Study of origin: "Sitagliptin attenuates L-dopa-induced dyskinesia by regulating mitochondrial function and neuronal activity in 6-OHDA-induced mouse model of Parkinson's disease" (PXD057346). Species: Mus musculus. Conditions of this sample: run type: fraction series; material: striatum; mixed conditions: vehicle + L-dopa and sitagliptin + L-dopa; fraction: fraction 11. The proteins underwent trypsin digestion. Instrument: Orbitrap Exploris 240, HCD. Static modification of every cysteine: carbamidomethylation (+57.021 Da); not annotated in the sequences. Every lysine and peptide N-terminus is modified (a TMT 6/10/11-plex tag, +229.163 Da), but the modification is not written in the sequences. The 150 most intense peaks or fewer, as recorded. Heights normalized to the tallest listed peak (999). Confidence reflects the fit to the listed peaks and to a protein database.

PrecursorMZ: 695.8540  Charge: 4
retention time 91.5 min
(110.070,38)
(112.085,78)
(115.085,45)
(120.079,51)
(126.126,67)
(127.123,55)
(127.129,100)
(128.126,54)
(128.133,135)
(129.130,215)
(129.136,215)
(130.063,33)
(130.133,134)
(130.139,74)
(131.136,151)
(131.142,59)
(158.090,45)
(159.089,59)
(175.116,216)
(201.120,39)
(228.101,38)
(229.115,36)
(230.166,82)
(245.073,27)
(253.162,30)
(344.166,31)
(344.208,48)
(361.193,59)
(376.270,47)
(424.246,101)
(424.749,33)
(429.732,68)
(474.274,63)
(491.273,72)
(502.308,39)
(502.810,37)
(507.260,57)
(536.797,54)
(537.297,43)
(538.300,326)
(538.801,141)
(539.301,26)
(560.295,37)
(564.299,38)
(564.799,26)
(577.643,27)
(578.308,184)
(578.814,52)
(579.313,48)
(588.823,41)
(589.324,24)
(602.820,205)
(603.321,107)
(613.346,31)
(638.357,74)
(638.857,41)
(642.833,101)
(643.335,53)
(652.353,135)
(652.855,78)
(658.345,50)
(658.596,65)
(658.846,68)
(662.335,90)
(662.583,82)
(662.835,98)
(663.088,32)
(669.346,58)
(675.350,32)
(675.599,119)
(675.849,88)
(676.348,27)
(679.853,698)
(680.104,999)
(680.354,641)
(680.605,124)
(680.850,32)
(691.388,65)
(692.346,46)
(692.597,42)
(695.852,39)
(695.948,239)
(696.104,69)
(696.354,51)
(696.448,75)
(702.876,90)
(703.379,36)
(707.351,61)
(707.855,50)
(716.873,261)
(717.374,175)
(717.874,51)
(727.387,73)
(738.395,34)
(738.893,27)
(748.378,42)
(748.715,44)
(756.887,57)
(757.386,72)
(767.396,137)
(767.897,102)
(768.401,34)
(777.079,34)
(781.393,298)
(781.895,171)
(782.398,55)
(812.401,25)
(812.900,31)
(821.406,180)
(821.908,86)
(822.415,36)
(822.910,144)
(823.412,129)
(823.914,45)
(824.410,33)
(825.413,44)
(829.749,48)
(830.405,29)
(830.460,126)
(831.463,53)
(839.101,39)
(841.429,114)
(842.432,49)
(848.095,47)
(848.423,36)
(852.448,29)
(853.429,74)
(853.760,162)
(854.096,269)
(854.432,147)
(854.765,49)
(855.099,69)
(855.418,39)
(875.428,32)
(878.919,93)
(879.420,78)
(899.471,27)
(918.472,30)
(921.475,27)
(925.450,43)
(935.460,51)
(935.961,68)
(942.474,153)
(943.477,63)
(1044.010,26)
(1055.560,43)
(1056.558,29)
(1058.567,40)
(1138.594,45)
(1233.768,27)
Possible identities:
* NFSLRIDEVEEM[Oxidation]LTNNRIWR, 99%
Monoisotopic mass: 2779.4278 Da; Precursor error: -14.7 ppm; Explained intensity: 60%; Cleavages seen: 15 of 19; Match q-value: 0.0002; From protein: NADH dehydrogenase [ubiquinone] iron-sulfur protein 2, mitochondrial (Ndufs2, Q91WD5); Residues: 250-269; Protein's organism: Mus musculus; Precursor neutral mass: 2779.387 Da; Order not shown by the fragments: I6-D7, L13-T14, N15-R17
Annotated peaks: 112.085 immonium R-NH3, 120.079 immonium F, 126.126 reporter, 127.123 reporter, 127.129 reporter, 128.126 reporter, 128.133 reporter, 129.130 reporter, 129.136 reporter, 130.133 reporter, 130.139 reporter, 131.136 reporter, 131.142 reporter, 158.090 y1-NH3, 159.089 immonium W, 175.116 y1, 230.166 tag ion, 344.166 y2-NH3, 344.208 b1, 361.193 y2, 424.246 b5^2+, 424.749 b5^2+ M+1, 429.732 y6^2+, 474.274 y3, 491.273 b2, 536.797 y8^2+, 537.297 y8^2+ M+1, 538.300 b7^2+, 538.801 b7^2+ M+1, 539.301 b7^2+ M+2, 560.295 b3-H2O, 578.308 b3, 579.313 b3 M+1, 602.820 b8^2+, 603.321 b8^2+ M+1, 613.346 y4-NH3, 652.353 b9^2+, 652.855 b9^2+ M+1, 679.853 prec-CH4SO^4+, 680.104 prec-CH4SO^4+ M+1, 680.354 prec-CH4SO^4+ M+2, 680.605 prec-CH4SO^4+ M+3, 691.388 b4, 695.852 prec^4+, 696.104 prec^4+ M+1, 696.354 prec^4+ M+2, 716.873 b10^2+, 717.374 b10^2+ M+1, 717.874 b10^2+ M+2, 727.387 y5-NH3, 781.393 b11^2+, 781.895 b11^2+ M+1, 782.398 b11^2+ M+2, 830.460 b5-NH3, 831.463 b5-NH3 M+1, 841.429 y6-NH3, 842.432 y6-NH3 M+1, 942.474 y7-NH3, 943.477 y7-NH3 M+1, 1055.560 y8-NH3, 1056.558 y8-NH3 M+1, 1058.567 b7-NH3